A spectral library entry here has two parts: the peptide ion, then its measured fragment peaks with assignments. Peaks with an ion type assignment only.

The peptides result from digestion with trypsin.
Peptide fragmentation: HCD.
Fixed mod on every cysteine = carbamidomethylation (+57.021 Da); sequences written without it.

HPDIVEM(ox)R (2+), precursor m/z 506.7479
875.43,255 (y7)
811.43,999 (y7-CH4SO)
778.37,208 (y6)
761.35,30 (y6-NH3)
714.38,383 (y6-CH4SO)
673.33,33 (b6-H2O)
663.35,115 (y5)
599.35,445 (y5-CH4SO)
550.27,109 (y4)
497.74,224 (precursor-H2O 2+)
486.27,139 (y4-CH4SO)
474.75,201 (precursor-CH4SO 2+)
451.20,24 (y3)
438.22,154 (y7 2+)
406.22,125 (y7-CH4SO 2+)
387.20,33 (y3-CH4SO)
332.13,214 (b3-H2O)
326.17,75 (internal PDI)
322.15,163 (y2)
258.16,280 (y2-CH4SO)
235.12,410 (b2)
175.12,123 (y1)
158.09,19 (y1-NH3)
Estimated confidence: near certain

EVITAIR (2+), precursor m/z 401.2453
573.37,629 (y5)
555.36,44 (y5-H2O)
460.29,999 (y4)
443.26,30 (y4-NH3)
442.28,20 (y4-H2O)
425.24,34 (b4-H2O)
359.24,310 (y3)
342.22,41 (y3-NH3)
324.19,27 (b3-H2O)
288.20,103 (y2)
287.19,20 (y5 2+)
286.18,24 (internal ITA)
271.18,87 (y2-NH3)
268.17,34 (internal ITA-H2O)
229.12,93 (b2)
215.14,349 (internal IT)
211.11,61 (b2-H2O)
201.12,446 (a2)
197.13,175 (internal IT-H2O)
187.14,51 (internal IT-CO)
185.13,19 (internal AI)
175.12,223 (y1)
173.09,31 (internal TA)
158.09,24 (y1-NH3)
157.13,26 (internal AI-CO)
Estimated confidence: near certain